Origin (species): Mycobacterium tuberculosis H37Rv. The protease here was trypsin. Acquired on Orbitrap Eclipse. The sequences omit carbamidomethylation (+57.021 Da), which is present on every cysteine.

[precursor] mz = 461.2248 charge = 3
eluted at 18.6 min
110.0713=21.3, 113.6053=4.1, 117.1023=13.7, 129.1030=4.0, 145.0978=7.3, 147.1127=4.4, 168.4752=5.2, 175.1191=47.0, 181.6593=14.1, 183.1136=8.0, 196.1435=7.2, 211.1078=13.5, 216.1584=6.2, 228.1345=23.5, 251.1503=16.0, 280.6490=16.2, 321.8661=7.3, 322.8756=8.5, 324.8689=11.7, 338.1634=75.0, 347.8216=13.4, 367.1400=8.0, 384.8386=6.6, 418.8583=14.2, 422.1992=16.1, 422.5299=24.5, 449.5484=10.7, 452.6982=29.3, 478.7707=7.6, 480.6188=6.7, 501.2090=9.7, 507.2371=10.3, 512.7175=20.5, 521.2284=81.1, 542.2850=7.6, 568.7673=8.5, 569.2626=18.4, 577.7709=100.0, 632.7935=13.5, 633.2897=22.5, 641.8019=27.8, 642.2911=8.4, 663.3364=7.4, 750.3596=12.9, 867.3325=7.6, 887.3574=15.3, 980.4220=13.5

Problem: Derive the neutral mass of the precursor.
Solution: 1380.653 Da, i.e. (m/z − 1.00728) × 3.

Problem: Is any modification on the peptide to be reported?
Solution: Modifications to report: none.

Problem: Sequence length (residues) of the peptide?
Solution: Its length is 11 residues.

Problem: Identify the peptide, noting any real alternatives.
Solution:
#1 VQLHNDDRNDR - confident

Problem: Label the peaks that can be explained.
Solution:
ion	m/z
H immonium	110.0713
y1	175.1191
b2-NH3	211.1078
b2	228.1345
internal LH	251.1503
y4^2	280.6490
y5^2	338.1634
y8^3	347.8216
internal HND	367.1400
y7^2	452.6982
internal NDDR	501.2090
y8-NH3^2	512.7175
y8^2	521.2284
y4-H2O	542.2850
y9-H2O^2	568.7673
y9-NH3^2	569.2626
y9^2	577.7709
y10-H2O^2	632.7935
y10-NH3^2	633.2897
y10^2	641.8019
y7-NH3	887.3574